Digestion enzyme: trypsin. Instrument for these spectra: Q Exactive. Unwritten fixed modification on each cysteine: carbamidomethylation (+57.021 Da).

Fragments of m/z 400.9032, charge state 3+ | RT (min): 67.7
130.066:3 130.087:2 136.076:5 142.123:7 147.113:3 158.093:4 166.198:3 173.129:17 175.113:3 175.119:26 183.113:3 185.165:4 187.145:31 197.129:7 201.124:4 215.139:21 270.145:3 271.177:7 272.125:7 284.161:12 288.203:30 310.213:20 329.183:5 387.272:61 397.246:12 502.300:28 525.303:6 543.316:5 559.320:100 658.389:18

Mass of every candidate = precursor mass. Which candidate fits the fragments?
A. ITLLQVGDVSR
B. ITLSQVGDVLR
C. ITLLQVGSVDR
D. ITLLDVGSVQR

The answer is B.

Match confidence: 0.99
Annotated peaks:
158.093  y1-NH3
173.129  int(LS-CO)
175.119  y1
183.113  int(LS-H2O)
187.145  a2
197.129  b2-H2O
201.124  int(LS)
215.139  b2
271.177  y2-NH3
272.125  int(VGD)
288.203  y2
310.213  b3-H2O
329.183  int(LSQ)
387.272  y3
397.246  b4-H2O
502.300  y4
525.303  b5-H2O
543.316  b5
559.320  y5
658.389  y6